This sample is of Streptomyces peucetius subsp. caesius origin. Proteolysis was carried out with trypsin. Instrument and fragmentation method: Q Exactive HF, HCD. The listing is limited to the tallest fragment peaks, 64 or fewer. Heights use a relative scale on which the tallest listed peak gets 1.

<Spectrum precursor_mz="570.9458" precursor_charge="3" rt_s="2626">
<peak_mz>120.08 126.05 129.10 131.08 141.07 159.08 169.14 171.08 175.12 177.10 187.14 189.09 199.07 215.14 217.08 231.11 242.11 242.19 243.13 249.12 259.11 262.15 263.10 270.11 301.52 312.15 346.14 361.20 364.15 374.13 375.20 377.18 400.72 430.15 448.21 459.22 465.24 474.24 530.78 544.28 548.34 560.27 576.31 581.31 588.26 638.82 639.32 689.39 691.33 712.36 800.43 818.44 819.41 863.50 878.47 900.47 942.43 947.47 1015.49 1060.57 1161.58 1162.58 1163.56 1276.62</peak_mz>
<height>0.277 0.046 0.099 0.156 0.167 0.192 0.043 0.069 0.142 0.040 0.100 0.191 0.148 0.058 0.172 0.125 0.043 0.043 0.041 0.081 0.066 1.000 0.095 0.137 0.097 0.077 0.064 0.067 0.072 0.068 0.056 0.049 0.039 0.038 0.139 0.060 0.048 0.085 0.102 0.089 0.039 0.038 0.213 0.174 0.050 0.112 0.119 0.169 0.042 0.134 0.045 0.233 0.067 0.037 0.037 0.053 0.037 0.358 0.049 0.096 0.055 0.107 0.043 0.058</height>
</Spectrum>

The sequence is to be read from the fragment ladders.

Taking the precursor at m/z 570.9458 with its charge of 3+, we get a neutral mass of 1709.816 Da.

Series: y; read from: C-terminus; start: water plus a proton (19.018):
y1 175.12: +156.10 = R
y2 262.15: +87.03 = S
y3 377.18: +115.03 = D
y4 448.21: +71.03 = A
y5 576.31: +128.10 = K
y6 689.39: +113.08 = L/I
y7 818.44: +129.05 = E
y8 947.47: +129.03 = E
y9 1060.57: +113.10 = L/I
Last y ion to whole peptide (MH+): 650.25 = residues not identified by this step

Result: [650.25 Da]LEELKADSR, incomplete where a mass is shown. Any L could be I.

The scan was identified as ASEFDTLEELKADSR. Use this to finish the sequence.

The gap of 650.25 is ASEFDT, calculated 650.255.
The whole peptide comes to 1709.811 Da, against 1709.816 measured.

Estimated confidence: high, 99%
Ion assignments: {"262.15": "y2+", "947.47": "y8+", "120.08": "immonium F", "818.44": "y7+", "576.31": "y5+", "159.08": "b2+", "189.09": "internal SE-CO", "581.31": "y10++", "217.08": "internal SE", "689.39": "y6+", "141.07": "b2-H2O+", "131.08": "a2+", "199.07": "internal SE-H2O", "175.12": "y1+", "448.21": "y4+", "270.11": "b3-H2O+", "712.36": "y12++", "639.32": "y11++ M+1", "638.82": "y11++", "530.78": "y9++", "187.14": "internal TL-CO", "1060.57": "y9+", "263.10": "internal FD", "474.24": "y8++", "364.15": "internal SEF", "346.14": "internal SEF-H2O", "1276.62": "y11+", "215.14": "internal TL", "377.18": "y3+", "465.24": "y8-H2O++", "800.43": "y7-H2O+", "242.19": "internal LK", "243.13": "internal LE", "400.72": "y7-H2O++"}